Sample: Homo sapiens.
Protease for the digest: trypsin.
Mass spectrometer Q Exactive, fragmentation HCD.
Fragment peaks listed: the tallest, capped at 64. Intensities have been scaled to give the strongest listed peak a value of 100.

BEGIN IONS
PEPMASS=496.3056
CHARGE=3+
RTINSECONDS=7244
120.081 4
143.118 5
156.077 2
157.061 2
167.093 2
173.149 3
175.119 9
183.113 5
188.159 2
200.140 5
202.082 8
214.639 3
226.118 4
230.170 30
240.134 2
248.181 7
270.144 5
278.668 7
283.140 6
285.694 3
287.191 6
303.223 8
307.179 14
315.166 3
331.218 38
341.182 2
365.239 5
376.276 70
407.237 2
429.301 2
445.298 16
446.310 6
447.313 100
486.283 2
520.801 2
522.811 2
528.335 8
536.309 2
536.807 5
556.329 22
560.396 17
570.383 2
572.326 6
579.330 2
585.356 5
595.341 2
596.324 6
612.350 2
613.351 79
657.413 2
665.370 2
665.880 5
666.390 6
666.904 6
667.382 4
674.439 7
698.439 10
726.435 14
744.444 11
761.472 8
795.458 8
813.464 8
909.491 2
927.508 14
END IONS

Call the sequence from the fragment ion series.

The precursor ion at m/z 496.3056 carries charge 3+, so its neutral mass is 1485.895 Da.

y ladder, starting at 19.018 for water plus a proton, read from the C-terminus:
y1 376.276: +357.258 = K(+229.16)
y2 447.313: +71.037 = A
y3 560.396: +113.083 = L/I
y4 674.439: +114.043 = N
y5 761.472: +87.033 = S
Step from the final y ion to the whole peptide (MH+): 725.43 = an open gap

b series, read from the N-terminus, beginning at a proton (1.007):
b1 331.218: +330.211 = T with the terminal +229.16
b3 556.329: +225.111 = possibly P + Q (order not shown)
b4 613.351: +57.022 = G
b5 726.435: +113.084 = L/I
b6 813.464: +87.029 = S
b7 927.508: +114.044 = N
MH+ - H2O - last b ion: 541.38 = an open gap

Result: (tmt)-T<225.111>GLSNLAK(tmt), incomplete where a mass is shown. Leu and Ile weigh the same, so both are written L.

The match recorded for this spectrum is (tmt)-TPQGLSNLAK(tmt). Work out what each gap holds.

225.111 Da is PQ, whose residues add up to 225.111.
The peptide's calculated mass is 1485.892 Da.

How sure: confident, 99%
Peak identities: y1 at 376.276, y2 at 447.313, y3 at 560.396, y4 at 674.439, y5 at 761.472, b1 at 331.218, b3 at 556.329, b4 at 613.351, b5 at 726.435, b6 at 813.464, b7 at 927.508, y2-H2O at 429.301, y4-NH3 at 657.413, y5-NH3 at 744.444, b4-H2O at 595.341, b4-NH3 at 596.324, b6-H2O at 795.458, b7-H2O at 909.491, a1 at 303.223, a3 at 528.335, a4 at 585.356, a5 at 698.439, internal SN at 202.082, internal PQ at 226.118, internal PQG at 283.140, internal LSN at 315.166, intact tag at 230.170